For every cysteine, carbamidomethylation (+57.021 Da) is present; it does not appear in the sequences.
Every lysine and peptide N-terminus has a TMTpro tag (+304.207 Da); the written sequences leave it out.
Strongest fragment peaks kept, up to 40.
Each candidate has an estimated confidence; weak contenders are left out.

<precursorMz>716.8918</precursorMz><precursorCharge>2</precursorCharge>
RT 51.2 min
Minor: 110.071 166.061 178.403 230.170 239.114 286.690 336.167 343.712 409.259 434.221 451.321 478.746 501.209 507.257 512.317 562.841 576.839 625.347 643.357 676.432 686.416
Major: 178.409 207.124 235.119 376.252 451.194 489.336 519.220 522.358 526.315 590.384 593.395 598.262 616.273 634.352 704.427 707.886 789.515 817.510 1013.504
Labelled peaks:
519.220 y_4
616.273 y_5 +P
376.252 b_1 +A
489.336 b_2 +L
590.384 b_3 +T
704.427 b_4 +N
817.510 b_5 +L
526.315 b_7(2+) +PH
576.839 b_8(2+) +T
634.352 b_9(2+) +D
501.209 y_4-H2O
598.262 y_5-H2O
686.416 b_4-H2O
625.347 b_9-H2O(2+)
676.432 a_4
789.515 a_5
707.886 p-H2O(2+)
207.124 int PH-CO
235.119 int PH
239.114 int HT
336.167 int PHT
451.194 int PHTD
110.071 H immonium
Likeliest peptide: ALTNLPHTDF
Confidence in the match: 0.99
Modified residues: only the fixed ones; Monoisotopic mass: 1431.7683 Da; Intensity explained: 72%; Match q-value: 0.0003; Protein match: Eukaryotic translation initiation factor 3 subunit K (EIF3K, Q9UBQ5); Residues whose order the peaks leave open: none

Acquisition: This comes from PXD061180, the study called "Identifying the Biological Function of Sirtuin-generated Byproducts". The sample originates from Homo sapiens. Sample conditions: strain: HCT116; material: cell lysate; extract: soluble fraction after 48-58 °C heat gradient; multiplexed treatments: water control, O-acetyl-ADP-ribose, ADP-ribose, nicotinamide, NAD, AMP (1 mM each). Cleaved with trypsin. These are HCD spectra acquired on Orbitrap Fusion Lumos.